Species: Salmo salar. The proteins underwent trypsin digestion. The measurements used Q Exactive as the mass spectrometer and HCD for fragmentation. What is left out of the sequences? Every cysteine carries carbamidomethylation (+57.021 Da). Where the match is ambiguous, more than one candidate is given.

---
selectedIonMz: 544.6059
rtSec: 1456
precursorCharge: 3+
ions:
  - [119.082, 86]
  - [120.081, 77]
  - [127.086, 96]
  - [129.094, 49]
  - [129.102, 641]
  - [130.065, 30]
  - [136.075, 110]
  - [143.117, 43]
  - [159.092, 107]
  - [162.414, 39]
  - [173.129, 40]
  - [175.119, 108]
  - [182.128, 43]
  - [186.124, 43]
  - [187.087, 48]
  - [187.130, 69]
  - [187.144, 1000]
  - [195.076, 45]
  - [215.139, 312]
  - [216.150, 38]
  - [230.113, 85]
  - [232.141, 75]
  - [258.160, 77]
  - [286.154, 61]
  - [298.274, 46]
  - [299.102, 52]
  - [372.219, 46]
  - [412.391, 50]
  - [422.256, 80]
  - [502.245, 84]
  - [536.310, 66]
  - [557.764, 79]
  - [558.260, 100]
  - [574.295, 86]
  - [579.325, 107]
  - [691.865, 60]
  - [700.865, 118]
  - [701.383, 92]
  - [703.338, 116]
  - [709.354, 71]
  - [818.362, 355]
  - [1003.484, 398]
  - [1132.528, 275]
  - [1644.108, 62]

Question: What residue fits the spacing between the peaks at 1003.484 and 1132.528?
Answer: Measured gap 129.044 versus residue mass 129.043: a match to glutamate (E).

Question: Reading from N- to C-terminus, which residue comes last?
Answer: R (arginine).

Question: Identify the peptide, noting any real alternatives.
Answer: TIVWEGKDENEVGR (confidence 0.99)

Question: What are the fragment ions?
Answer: 175.119 [y1]; 232.141 [y2]; 574.295 [y5]; 703.338 [y6]; 818.362 [y7]; 1003.484 [y9]; 502.245 [y9^2]; 1132.528 [y10]; 215.139 [b2]; 557.764 [y10-H2O^2]; 187.144 [a2]; 186.124 [internal GK]; 258.160 [internal VW-CO]; 286.154 [internal VW]; 159.092 [W immonium]

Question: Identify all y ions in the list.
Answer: y1, y2, y5, y6, y7, y9 and y10.

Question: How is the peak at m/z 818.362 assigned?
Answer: The peak at m/z 818.362 is assigned to y7, which represents the last 7 residues (DENEVGR), charge 1+.

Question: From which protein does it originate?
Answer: GDP-mannose 4,6 dehydratase (gmds, A0A1S3KJC7), residues 300 to 313.

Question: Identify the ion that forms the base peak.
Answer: The peak at m/z 187.144 is a2: the first 2 residues (TI), charge 1+, minus CO.